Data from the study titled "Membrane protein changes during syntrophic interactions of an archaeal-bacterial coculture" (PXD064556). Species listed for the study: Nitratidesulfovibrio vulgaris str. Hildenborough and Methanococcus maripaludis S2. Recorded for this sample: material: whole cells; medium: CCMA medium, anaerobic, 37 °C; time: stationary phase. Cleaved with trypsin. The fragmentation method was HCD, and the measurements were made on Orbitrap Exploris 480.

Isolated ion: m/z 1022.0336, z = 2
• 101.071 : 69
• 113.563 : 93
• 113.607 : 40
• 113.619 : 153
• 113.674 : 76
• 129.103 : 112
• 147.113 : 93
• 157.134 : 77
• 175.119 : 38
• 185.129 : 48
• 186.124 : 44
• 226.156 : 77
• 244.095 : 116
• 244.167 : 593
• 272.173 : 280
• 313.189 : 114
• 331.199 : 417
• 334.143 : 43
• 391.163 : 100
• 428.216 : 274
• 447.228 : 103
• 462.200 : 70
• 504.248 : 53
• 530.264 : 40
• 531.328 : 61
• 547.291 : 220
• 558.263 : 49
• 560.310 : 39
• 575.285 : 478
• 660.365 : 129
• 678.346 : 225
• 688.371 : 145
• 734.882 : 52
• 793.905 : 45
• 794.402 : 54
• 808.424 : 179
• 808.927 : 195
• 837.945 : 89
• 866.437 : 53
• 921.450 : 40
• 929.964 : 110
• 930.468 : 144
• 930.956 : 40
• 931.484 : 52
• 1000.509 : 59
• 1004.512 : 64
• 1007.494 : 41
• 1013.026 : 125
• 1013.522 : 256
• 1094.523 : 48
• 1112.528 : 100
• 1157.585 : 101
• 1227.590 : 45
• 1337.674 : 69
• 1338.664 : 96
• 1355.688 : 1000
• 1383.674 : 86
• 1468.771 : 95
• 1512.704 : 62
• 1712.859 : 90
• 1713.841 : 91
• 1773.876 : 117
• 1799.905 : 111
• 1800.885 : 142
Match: AIQDFIPTPERDETVSPK, confident
Matched intensity: 74%; Bonds covered: 11 of 17; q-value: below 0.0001; Species: Methanococcus maripaludis; Measured neutral mass: 2042.053 Da
Ion assignments:
ion	m/z
y12	1355.69
y2	244.17
b5	575.29
y3	331.20
b4	428.22
precursor-NH3++	1013.52
y12++	678.35
a5	547.29
y14++ isotope	808.93
y14++	808.42
b6	688.37
y16++ isotope	930.47
y6	660.37
precursor-H2O++	1013.03
int. QD	244.10
b3	313.19
y1-H2O	129.10
b16	1799.91
y16++	929.96
y10	1157.59
int. QDF	391.16
y12-NH3	1338.66
y13	1468.77
y1	147.11
y15-NH3	1713.84
b15	1712.86
y2-H2O	226.16
a2	157.13
y12-H2O	1337.67
immonium Q	101.07
int. IQDF	504.25
y8	931.48
y13++	734.88
b5-NH3	558.26
b2	185.13
y16-NH3++	921.45